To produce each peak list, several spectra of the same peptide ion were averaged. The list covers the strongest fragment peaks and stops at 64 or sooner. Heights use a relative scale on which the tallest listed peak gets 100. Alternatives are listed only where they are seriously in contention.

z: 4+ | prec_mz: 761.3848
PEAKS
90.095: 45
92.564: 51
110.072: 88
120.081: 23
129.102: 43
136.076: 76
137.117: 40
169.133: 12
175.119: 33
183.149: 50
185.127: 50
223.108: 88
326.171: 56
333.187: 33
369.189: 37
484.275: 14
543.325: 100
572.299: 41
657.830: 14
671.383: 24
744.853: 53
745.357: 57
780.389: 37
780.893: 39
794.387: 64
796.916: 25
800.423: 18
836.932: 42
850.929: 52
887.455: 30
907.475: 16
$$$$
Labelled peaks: y5 (543.325); b15²⁺ (794.387); b14²⁺ isotope (745.357); b14²⁺ (744.853); b16²⁺ (850.929); b10²⁺ (572.299); b3 (369.189); y3 (333.187); y1 (175.119); y8 (887.455); y6 (671.383); Imm-F (120.081); y7 (800.423); b17²⁺ (907.475); b12²⁺ (657.830)
ID: RPDGSVIRFDGNACVLLNNNSEQPIGTR
P(correct): 0.90
Chemical formula: C127H208N42O43S
Monoisotopic mass: 3041.5101 Da
Bond coverage: 13 of 27
Order not shown by the fragments: R1-D3, G4-D10, G11-N12, A13-C14, P24-I25, G26-T27

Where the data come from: The material is from Escherichia coli. The peptide ions were fragmented by HCD.